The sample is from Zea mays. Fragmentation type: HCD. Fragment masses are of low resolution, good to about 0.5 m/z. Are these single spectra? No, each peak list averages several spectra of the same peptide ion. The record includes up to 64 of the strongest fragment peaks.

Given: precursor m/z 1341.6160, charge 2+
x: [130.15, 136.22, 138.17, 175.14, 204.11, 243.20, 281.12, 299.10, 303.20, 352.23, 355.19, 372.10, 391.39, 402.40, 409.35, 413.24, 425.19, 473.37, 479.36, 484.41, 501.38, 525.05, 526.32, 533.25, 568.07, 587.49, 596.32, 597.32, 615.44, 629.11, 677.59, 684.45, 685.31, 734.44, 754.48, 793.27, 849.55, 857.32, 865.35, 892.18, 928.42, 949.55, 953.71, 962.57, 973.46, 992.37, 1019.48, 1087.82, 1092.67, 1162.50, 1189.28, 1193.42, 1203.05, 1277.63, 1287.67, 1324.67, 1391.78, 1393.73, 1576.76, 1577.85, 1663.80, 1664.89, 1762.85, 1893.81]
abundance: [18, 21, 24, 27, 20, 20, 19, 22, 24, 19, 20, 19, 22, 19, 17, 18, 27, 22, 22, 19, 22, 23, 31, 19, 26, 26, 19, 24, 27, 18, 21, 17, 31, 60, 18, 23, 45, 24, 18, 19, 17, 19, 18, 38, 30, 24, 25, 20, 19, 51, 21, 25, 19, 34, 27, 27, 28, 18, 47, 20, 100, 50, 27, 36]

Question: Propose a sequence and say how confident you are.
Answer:
#1 IGMGGGAASSMVSGQNDAELDFNAVQR (confidence 99%)

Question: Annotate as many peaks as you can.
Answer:
y1	175.14
y2	303.20
y3	402.40
y4 or b6	473.37
b7-H2O	526.32
y5	587.49
b8-H2O	597.32
b8	615.44
b9-H2O	684.45
y6	734.44
y7	849.55
y8	962.57
b12	1019.48
y10 or y23 2+	1162.50
y11	1277.63
y12	1391.78
y14	1576.76
y14 13C	1577.85
y15	1663.80
y15 13C	1664.89
y16	1762.85
y17	1893.81

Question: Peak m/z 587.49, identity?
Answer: m/z 587.49 is due to y5, that is, the last 5 residues (NAVQR), charge 1+.

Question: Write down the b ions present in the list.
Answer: b8 and b12.